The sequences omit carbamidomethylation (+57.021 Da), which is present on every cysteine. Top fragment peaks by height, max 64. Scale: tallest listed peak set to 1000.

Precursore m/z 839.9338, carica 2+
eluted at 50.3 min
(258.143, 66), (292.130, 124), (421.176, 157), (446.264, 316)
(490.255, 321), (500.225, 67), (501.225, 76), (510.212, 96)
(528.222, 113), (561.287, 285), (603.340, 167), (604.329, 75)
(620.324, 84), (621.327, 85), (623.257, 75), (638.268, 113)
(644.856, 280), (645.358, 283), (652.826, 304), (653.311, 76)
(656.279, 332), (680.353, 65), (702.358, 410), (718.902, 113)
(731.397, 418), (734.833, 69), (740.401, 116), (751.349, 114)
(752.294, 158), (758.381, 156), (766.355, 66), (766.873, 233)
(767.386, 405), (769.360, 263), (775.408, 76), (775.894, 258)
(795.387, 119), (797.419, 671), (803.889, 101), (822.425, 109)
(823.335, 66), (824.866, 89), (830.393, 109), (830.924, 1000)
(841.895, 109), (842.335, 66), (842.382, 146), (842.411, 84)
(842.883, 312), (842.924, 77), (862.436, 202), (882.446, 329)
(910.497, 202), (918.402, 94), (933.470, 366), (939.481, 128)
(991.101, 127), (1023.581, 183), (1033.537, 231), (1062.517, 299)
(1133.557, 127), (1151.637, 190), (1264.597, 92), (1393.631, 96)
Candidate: ENFHQLLGHLDVEK [near certain]
Mods: none; Elemental formula: C75H115N21O23; Monoisotopic mass: 1677.8475 Da; Precursor mass error: +3.3 ppm; Cleavages seen: 12 of 13; Observed mass: 1677.853 Da
Ions assigned:
490.255 → y4
603.340 → y5
740.401 → y6
797.419 → y7
910.497 → y8
1023.581 → y9
1151.637 → y10
644.856 → y11(2+)
775.408 → y13(2+)
528.222 → b4
656.279 → b5
769.360 → b6
882.446 → b7
939.481 → b8
652.826 → b11(2+)
702.358 → b12(2+)
766.873 → b13(2+)
258.143 → y2-18
510.212 → b4-18
638.268 → b5-18
751.349 → b6-18
500.225 → a4
830.924 → p-18(2+)
645.358 → y11(2+) M+1

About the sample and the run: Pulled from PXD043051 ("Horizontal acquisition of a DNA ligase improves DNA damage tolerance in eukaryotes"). Species of origin: Adineta vaga. Protease: trypsin. Measurements were performed with timsTOF Pro as the instrument.